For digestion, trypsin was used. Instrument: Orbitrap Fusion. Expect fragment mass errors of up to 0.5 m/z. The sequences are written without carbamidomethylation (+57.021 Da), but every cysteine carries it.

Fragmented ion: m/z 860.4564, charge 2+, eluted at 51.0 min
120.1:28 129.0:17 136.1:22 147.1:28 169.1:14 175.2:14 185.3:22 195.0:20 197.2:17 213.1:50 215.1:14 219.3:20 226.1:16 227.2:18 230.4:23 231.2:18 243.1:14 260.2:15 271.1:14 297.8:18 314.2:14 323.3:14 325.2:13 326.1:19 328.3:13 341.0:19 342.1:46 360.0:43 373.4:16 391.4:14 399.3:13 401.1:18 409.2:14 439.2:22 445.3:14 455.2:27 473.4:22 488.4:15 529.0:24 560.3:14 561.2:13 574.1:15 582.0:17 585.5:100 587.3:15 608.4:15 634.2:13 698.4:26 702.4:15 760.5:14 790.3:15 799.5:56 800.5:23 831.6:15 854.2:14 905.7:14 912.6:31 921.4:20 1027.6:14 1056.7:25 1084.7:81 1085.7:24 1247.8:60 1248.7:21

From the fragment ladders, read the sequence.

The neutral mass is 1718.898 Da for the 2+ precursor at m/z 860.4564.

The y series is read from the C-terminus and starts from water plus a proton (19.018):
y1 147.1: +128.1 = K/Q
y2 260.2: +113.1 = L/I
y3 373.4: +113.2 = L/I
y4 488.4: +115.0 = D
y5 585.5: +97.1 = P
y6 698.4: +112.9 = L/I
y7 799.5: +101.1 = T
y8 912.6: +113.1 = L/I
y9 1027.6: +115.0 = D
y10 1084.7: +57.1 = G
y11 1247.8: +163.1 = Y
Difference between MH+ and the last y ion: 472.1 = a stretch of undetermined residues

b series, N-terminal end first, starting from the mass of a proton (1.007):
b? 360.0: +359.0 = a stretch of undetermined residues
b? 473.4: +113.4 = L/I
b? 921.4: +448.0 = a stretch of undetermined residues

That gives {359.0}LYGDLTLPDLL(K/Q); these steps do not settle the rest. I and L are not distinguished.

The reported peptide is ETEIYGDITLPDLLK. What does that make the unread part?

- ETE: calculated 359.133, observed 359.0
Whole peptide: calculated 1718.898 Da, measured 1718.898.

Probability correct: 99%
Annotation: y(1) 147.1 | y(2) 260.2 | y(3) 373.4 | y(4) 488.4 | y(5) 585.5 | y(6) 698.4 | y(7) 799.5 | y(8) 912.6 | y(9) 1027.6 | y(10) 1084.7 | y(11) 1247.8 | b(3) 360.0 | b(4) 473.4 | b(8) 921.4 | y(2)-17 243.1 | b(2)-18 213.1 | b(3)-18 342.1 | b(4)-18 455.2 | b(7)-18 790.3 | a(4) 445.3 | a(5) 608.4 | imm Y 136.1 | y(7)+i 800.5 | y(10)+i 1085.7 | y(11)+i 1248.7